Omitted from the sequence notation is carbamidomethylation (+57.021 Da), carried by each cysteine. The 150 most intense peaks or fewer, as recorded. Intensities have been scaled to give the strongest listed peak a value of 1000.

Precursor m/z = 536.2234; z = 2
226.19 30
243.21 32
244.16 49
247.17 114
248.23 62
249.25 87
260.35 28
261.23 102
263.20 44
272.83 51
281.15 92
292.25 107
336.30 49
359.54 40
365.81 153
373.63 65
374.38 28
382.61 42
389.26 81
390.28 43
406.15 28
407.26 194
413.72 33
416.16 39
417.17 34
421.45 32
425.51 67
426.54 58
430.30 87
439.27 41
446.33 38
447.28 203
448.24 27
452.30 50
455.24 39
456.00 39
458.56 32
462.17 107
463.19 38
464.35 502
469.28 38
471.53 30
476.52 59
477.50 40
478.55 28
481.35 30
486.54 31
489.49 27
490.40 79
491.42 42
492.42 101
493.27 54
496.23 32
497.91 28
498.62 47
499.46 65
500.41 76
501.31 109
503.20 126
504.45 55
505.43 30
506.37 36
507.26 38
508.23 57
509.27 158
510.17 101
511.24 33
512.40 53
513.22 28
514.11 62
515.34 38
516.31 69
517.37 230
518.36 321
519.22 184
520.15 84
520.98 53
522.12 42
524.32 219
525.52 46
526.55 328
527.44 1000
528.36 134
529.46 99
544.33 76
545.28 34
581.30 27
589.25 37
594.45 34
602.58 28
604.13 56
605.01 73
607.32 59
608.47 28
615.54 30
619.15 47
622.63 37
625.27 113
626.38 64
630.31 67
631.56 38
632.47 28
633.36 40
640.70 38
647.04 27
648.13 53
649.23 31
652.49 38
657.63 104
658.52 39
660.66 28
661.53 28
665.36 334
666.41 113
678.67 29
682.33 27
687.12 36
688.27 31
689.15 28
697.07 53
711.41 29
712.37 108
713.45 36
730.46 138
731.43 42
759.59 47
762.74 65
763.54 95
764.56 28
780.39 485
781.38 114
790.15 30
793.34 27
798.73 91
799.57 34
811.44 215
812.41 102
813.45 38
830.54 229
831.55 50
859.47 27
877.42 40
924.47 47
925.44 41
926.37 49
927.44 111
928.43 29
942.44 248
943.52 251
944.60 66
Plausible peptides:
1. SGFDMSGENK (0.99)
PTMs: none; Calculated mass: 1070.4339 Da; Precursor mass error: -1.5 ppm; Intensity explained: 33%; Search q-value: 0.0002; Measured neutral mass: 1070.432 Da
What each peak is:
* 261.23 = y2 +NK
* 447.28 = y4 +GE
* 665.36 = y6 +MS
* 780.39 = y7 +D
* 927.44 = y8 +F
* 464.35 = y8 2+
* 292.25 = b3 +SGF
* 407.26 = b4 +D
* 625.27 = b6 +MS
* 682.33 = b7 +G
* 811.44 = b8 +E
* 516.31 = y5-H2O
* 389.26 = b4-H2O
* 607.32 = b6-H2O
* 793.34 = b8-H2O
* 527.44 = precursor-H2O 2+
* 448.24 = y4 M+1
* 608.47 = b6-H2O M+1
* 666.41 = y6 M+1
* 781.38 = y7 M+1
* 812.41 = b8 M+1
* 928.43 = y8 M+1

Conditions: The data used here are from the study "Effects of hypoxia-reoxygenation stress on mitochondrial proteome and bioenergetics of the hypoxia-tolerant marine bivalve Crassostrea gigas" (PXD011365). organism=Magallana gigas. Sample conditions: material: gill mitochondria; extract: phosphoprotein-enriched mitochondrial proteins. Proteolysis was carried out with trypsin. Fragment masses are of low resolution, good to about 0.5 m/z.